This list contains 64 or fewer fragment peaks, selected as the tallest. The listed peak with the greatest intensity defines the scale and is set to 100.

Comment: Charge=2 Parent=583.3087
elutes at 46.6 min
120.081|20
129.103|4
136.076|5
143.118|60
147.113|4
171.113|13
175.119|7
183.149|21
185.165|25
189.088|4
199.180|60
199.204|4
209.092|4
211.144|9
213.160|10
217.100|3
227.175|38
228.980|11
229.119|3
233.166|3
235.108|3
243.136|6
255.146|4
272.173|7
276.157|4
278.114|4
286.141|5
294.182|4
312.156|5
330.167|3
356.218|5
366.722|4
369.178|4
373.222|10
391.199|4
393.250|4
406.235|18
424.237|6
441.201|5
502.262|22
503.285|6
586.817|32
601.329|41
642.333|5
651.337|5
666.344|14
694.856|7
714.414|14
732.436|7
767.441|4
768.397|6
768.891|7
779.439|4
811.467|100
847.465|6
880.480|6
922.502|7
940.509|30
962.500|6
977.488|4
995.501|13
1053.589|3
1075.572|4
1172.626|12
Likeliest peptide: GIS(+27.99)TIYNLEK (likely)
Precursor neutral mass: 1164.603 Da
Ion assignments:
* 129.103 = y1-H2O
* 136.076 = imm(Y)
* 143.118 = a2
* 147.113 = y1
* 171.113 = b2
* 276.157 = y2
* 286.141 = b3
* 369.178 = b4-H2O
* 503.285 = y4
* 666.344 = y5
* 779.439 = y6
* 880.480 = y7
* 977.488 = y8-H2O
* 995.501 = y8

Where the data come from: The digestion used trypsin. Spectra were acquired by HCD fragmentation; the instrument was Orbitrap Exploris 480.